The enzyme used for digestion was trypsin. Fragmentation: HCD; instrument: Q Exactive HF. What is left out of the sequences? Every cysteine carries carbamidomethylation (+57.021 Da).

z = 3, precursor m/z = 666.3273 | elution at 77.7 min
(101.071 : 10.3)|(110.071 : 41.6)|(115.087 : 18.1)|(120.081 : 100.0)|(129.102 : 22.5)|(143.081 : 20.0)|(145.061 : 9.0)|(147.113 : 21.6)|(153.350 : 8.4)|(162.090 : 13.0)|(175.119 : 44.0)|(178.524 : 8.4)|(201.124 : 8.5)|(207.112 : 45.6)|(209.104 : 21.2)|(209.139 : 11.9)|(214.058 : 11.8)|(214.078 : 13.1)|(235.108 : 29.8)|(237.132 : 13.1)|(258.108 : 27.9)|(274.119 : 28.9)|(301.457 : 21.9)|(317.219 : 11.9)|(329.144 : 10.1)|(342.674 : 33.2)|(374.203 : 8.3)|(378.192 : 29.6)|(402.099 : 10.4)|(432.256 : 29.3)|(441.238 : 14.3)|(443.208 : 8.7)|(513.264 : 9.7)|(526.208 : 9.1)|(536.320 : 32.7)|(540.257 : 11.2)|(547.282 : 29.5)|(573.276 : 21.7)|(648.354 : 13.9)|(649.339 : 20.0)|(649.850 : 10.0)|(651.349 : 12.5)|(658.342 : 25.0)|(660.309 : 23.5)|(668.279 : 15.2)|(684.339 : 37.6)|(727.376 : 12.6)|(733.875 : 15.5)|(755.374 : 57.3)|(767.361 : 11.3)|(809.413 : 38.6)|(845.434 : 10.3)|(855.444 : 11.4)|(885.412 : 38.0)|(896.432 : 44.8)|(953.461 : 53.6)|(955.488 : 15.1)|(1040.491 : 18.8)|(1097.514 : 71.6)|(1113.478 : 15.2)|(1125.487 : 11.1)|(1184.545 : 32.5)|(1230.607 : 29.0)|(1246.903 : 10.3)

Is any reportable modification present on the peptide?
No modifications to list.

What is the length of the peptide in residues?
20 residues in total.

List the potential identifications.
AADAMAHVAGFTVAHDVSAR
Confidence in the match: confident, 99%

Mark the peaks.
120.081 = immonium F; 755.374 = y7; 175.119 = y1; 110.071 = immonium H; 684.339 = y6; 342.674 = y6^2+; 378.192 = y7^2+; 547.282 = y5; 432.256 = y4; 1230.607 = y12; 274.119 = internal-AMA; 258.108 = b3; 143.081 = b2; 115.087 = a2; 733.875 = y14^2+; 668.279 = b7; 955.488 = y9; 329.144 = b4

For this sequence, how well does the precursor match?
The deviation from the calculated m/z of 666.3268 is +0.8 ppm.

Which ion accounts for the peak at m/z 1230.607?
It is y12 at m/z 1230.607: the last 12 residues (AGFTVAHDVSAR), charge 1+.